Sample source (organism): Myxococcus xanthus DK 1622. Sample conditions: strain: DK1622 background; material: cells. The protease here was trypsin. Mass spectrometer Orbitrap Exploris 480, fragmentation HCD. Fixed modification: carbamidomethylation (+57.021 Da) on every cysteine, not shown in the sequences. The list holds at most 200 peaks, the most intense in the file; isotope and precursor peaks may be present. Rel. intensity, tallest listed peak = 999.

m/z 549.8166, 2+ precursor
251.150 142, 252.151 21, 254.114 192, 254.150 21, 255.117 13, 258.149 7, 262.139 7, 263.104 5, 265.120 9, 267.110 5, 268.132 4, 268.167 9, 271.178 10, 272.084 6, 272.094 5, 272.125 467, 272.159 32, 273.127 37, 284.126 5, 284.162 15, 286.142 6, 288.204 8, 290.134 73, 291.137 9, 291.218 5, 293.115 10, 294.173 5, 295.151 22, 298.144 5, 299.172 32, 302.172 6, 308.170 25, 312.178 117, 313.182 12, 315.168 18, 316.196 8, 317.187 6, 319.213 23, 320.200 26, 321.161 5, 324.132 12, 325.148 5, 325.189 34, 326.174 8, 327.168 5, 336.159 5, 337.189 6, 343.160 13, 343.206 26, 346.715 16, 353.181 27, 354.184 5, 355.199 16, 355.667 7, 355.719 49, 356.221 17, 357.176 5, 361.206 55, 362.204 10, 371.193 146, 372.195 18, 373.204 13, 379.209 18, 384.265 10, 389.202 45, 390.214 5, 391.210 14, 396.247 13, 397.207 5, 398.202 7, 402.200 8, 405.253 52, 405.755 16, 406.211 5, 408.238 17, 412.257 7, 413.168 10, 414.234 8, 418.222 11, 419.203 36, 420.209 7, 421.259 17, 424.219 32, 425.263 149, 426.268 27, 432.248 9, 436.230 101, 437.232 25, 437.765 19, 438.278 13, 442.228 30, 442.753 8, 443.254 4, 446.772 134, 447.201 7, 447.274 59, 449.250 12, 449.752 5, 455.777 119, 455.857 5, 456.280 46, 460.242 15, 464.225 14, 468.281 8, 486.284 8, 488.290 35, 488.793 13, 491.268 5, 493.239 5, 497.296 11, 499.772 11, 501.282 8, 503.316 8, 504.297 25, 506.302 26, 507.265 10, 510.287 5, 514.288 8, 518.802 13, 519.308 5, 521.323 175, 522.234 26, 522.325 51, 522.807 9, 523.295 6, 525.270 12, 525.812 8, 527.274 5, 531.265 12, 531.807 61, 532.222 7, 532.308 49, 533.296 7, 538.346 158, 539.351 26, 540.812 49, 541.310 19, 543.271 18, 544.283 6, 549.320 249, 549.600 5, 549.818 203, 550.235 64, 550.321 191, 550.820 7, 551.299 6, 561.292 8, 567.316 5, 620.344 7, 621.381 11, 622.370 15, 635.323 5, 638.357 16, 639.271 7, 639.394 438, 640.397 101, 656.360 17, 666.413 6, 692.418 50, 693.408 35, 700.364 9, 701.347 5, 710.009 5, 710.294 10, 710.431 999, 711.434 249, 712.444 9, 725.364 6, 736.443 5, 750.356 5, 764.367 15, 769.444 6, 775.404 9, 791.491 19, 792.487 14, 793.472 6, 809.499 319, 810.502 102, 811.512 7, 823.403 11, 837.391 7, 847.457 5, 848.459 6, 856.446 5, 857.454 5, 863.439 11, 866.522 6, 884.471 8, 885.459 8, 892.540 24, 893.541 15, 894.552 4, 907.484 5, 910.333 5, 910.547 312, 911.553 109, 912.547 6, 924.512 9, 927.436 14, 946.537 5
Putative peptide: STTVATLIHR
Posterior probability: 99%
Modified residues: none
Molecular formula: C47H83N15O15
Calculated mass: 1097.6193 Da
Precursor mass error: -0.6 ppm
Residues the ladder does not order: none
What each peak is:
- y6, 710.431
- b3-H2O, 272.125
- y5, 639.394
- y7, 809.499
- y8, 910.547
- y6 iso1, 711.434
- precursor^2, 549.818
- precursor^2 iso1, 550.321
- y4-NH3, 521.323
- y4, 538.346
- y3, 425.263
- b4-H2O, 371.193
- internal IH, 251.150
- y8-H2O^2, 446.772
- y8^2, 455.777
- y2, 312.178
- y8 iso1, 911.553
- y7 iso1, 810.502
- y5 iso1, 640.397
- b3, 290.134
- y8-H2O^2 iso1, 447.274
- a4, 361.206
- y7^2, 405.253
- y4-NH3 iso1, 522.325
- y6-H2O, 692.418
- y6^2, 355.719
- precursor-H2O^2, 540.812
- y8^2 iso1, 456.280
- b4, 389.202
- b3-H2O iso1, 273.127
- y6-NH3, 693.408
- internal TVA, 272.159
- b5-H2O, 442.228
- y3 iso1, 426.268
- y4 iso1, 539.351
- y9^2, 506.302
- y5^2, 320.200
- y8-H2O, 892.540
- y2-NH3, 295.151
- internal TVA-H2O, 254.150
- internal IH iso1, 252.151
- y7-H2O, 791.491
- precursor-H2O^2 iso1, 541.310
- b4-H2O iso1, 372.195
- y6^2 iso1, 356.221
- b7-H2O, 656.360
- y3-NH3, 408.238
- y7^2 iso1, 405.755
- y6-H2O^2, 346.715
- b5, 460.242
- internal TTV-H2O, 284.162
- y5-NH3, 622.370
- y8-H2O iso1, 893.541
- y7-H2O^2, 396.247
- y2 iso1, 313.182
- y9-H2O^2, 497.296
- y5-H2O, 621.381
- y6 iso2, 712.444
- a5, 432.248
- b3 iso1, 291.137
- b9, 924.512
- b6, 561.292
- a6, 533.296
- precursor^2 iso2, 550.820
- y7 iso2, 811.512
- a3, 262.139
- b8-H2O, 769.444
- internal TTV, 302.172
- y8-H2O iso2, 894.552